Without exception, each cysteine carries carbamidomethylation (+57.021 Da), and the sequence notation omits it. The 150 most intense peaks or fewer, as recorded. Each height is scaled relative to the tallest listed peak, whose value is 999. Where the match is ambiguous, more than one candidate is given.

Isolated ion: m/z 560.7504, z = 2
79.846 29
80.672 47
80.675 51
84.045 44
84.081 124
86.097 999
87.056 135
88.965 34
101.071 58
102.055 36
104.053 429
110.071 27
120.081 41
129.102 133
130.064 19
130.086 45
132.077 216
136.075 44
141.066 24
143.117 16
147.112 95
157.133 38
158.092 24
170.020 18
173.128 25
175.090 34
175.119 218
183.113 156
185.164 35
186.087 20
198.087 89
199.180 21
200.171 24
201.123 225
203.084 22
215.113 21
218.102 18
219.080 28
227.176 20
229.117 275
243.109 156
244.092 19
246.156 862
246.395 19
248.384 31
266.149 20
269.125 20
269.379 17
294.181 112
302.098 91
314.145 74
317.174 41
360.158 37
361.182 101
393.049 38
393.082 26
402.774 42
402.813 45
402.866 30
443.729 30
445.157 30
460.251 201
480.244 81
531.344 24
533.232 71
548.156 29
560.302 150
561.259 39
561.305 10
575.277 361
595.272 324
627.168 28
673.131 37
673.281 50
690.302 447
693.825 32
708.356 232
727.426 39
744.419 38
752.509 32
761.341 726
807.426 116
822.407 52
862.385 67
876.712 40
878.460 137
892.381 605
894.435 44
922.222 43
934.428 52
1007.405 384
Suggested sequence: LDMADDVDAR
Assignment confidence: 0.99
Calculated monoisotopic mass: 1119.4866 Da
Precursor mass error: -0.3 ppm
Bonds covered: 9 of 9
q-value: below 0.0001
Residues the ladder does not order: none
Assigned peaks:
- 86.097: immonium L/I
- 104.053: immonium M
- 158.092: y1-NH3
- 175.090: MA-CO internal
- 175.119: y1
- 201.123: a2
- 203.084: MA internal
- 229.117: b2
- 246.156: y2
- 302.098: ADD internal
- 360.158: b3
- 361.182: y3
- 445.157: DDVD internal
- 460.251: y4
- 575.277: y5
- 673.281: y6-NH3
- 690.302: y6
- 761.341: y7
- 892.381: y8
- 1007.405: y9

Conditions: The sample was prepared from Schistosoma mansoni. Digestion: trypsin. MS instrument: Q Exactive HF.